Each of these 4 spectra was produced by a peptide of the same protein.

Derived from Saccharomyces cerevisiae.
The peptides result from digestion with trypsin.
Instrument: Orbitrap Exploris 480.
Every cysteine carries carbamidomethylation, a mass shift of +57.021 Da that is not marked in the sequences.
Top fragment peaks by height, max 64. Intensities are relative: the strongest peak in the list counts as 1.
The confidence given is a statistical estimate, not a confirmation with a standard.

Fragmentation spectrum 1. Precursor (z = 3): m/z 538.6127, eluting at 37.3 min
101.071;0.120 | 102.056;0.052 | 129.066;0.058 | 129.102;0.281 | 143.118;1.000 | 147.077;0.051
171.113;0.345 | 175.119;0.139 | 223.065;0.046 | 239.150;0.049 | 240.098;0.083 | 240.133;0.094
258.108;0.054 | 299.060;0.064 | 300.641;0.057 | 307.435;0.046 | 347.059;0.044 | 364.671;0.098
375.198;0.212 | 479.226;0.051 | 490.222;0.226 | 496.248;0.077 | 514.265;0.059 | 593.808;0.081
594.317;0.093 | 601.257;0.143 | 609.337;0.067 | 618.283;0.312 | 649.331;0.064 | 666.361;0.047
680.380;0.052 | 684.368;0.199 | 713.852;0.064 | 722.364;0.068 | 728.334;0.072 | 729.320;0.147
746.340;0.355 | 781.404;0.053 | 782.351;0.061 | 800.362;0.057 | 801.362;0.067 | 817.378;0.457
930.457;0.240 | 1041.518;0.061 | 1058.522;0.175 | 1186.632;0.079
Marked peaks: y1+ at 175.12 | y3+ at 375.20 | y4+ at 490.22 | y5+ at 618.28 | y6+ at 746.34 | y7+ at 817.38 | y8+ at 930.46 | y9+ at 1058.52 | y10+ at 1186.63 | y10++ at 593.81 | y12++ at 722.36 | b2+ at 171.11 | b6+ at 684.37 | y5-NH3+ at 601.26 | y5-H2O++ at 300.64 | y6-H2O+ at 728.33 | y6-NH3+ at 729.32 | y6-H2O++ at 364.67 | y7-NH3+ at 800.36 | y11-NH3++ at 649.33 | y12-NH3++ at 713.85 | b6-H2O+ at 666.36 | a2+ at 143.12 | EQ-H2O internal at 240.10 | EQ internal at 258.11 | EQKQ internal at 514.27 | immonium Q at 101.07 | immonium E at 102.06
Assignment: AVEQKQIAQQDAER
Posterior probability: 99%
Competing matches: -

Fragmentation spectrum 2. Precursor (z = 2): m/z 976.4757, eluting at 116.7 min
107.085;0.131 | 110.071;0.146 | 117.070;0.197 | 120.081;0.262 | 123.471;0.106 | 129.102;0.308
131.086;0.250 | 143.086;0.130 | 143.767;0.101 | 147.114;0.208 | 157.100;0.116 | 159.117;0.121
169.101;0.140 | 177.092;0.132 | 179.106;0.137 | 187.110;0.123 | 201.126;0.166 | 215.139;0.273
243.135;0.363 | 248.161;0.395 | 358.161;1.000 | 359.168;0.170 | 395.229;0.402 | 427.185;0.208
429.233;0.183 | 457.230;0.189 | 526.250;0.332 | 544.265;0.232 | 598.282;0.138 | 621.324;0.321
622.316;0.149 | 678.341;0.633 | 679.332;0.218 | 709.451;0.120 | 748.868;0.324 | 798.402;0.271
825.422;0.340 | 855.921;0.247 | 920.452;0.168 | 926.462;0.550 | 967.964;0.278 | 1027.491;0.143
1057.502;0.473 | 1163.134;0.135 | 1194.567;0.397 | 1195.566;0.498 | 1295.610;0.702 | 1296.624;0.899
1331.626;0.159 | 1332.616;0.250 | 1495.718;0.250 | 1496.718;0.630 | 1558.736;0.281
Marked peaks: y1+ at 147.11 | y2+ at 248.16 | y3+ at 395.23 | y5+ at 621.32 | y6+ at 678.34 | y7+ at 825.42 | y8+ at 926.46 | y9+ at 1057.50 | y10+ at 1194.57 | y11+ at 1295.61 | y13+ at 1495.72 | b2+ at 243.14 | b3+ at 358.16 | b4+ at 457.23 | b5+ at 544.27 | b12+ at 1331.63 | y1-H2O+ at 129.10 | b5-H2O+ at 526.25 | a2+ at 215.14 | a4+ at 429.23 | prec-NH3++ at 967.96 | VS internal at 187.11 | SI internal at 201.13 | immonium H at 110.07 | immonium F at 120.08 | y10+ isotope at 1195.57 | y11+ isotope at 1296.62
Assignment: LEDVSITHMTFGPEFTK
Posterior probability: 99%
Competing matches: -

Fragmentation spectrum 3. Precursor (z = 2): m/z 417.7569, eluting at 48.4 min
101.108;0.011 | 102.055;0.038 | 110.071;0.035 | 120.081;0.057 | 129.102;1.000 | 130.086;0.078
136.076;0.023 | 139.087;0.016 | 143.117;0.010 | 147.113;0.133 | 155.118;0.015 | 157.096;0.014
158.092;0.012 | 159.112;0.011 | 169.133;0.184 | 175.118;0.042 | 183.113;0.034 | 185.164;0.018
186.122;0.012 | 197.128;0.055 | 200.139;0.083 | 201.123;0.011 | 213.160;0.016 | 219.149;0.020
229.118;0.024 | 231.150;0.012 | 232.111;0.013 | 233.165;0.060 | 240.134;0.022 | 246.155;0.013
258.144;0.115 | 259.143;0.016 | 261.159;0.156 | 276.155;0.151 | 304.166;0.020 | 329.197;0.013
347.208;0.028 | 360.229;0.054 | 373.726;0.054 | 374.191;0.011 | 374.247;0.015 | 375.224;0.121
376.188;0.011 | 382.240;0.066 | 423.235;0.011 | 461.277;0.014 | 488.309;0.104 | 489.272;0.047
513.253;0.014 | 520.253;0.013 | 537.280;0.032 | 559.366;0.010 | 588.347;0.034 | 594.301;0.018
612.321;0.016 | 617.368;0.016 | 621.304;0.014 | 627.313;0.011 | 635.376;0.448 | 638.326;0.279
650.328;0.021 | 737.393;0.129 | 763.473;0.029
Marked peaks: y1+ at 147.11 | y2+ at 276.16 | y3+ at 375.22 | y4+ at 488.31 | y5+ at 635.38 | y6+ at 763.47 | y6++ at 382.24 | b2+ at 200.14 | b3+ at 347.21 | b5+ at 559.37 | y1-H2O+ at 129.10 | y1-NH3+ at 130.09 | y2-H2O+ at 258.14 | y5-H2O+ at 617.37 | y6-NH3++ at 373.73 | b2-NH3+ at 183.11 | b3-H2O+ at 329.20 | FLV internal at 360.23 | FLVE internal at 489.27 | immonium K at 101.11 | immonium E at 102.06 | immonium F at 120.08
Assignment: AKFLVEK
Posterior probability: 99%
Competing matches: -

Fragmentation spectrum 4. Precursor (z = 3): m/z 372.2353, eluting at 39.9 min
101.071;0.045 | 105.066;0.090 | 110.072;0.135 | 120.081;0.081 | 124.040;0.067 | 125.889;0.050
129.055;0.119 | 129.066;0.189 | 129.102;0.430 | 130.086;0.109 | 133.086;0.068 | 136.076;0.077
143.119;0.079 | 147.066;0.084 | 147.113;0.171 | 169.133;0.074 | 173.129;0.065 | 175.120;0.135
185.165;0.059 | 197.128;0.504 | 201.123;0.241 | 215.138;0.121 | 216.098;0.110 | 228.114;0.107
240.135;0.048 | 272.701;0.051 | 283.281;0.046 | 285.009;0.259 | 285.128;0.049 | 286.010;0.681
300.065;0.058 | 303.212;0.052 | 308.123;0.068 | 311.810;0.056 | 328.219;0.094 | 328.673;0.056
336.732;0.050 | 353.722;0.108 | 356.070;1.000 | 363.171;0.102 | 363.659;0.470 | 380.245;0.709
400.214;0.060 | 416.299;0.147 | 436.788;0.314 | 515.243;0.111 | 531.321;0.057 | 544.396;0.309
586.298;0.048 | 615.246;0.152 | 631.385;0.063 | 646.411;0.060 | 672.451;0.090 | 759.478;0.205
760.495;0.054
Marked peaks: y1+ at 147.11 | y2+ at 303.21 | y3+ at 416.30 | y4+ at 544.40 | y4++ at 272.70 | y5+ at 672.45 | y5++ at 336.73 | y6+ at 759.48 | y6++ at 380.25 | y7++ at 436.79 | y1-H2O+ at 129.10 | y1-NH3+ at 130.09 | a2+ at 215.14 | a3+ at 328.22 | immonium Q at 101.07
Assignment: EIISQKIRK
Posterior probability: 99%
Competing matches: -

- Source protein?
  Prohibitin-1 (PHB1, P40961).

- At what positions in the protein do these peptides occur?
  EIISQKIRK (146-154), LEDVSITHMTFGPEFTK (167-183), AVEQKQIAQQDAER (184-197), AKFLVEK (198-204).

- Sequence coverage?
  That is 47 of 287 residues, so 16%.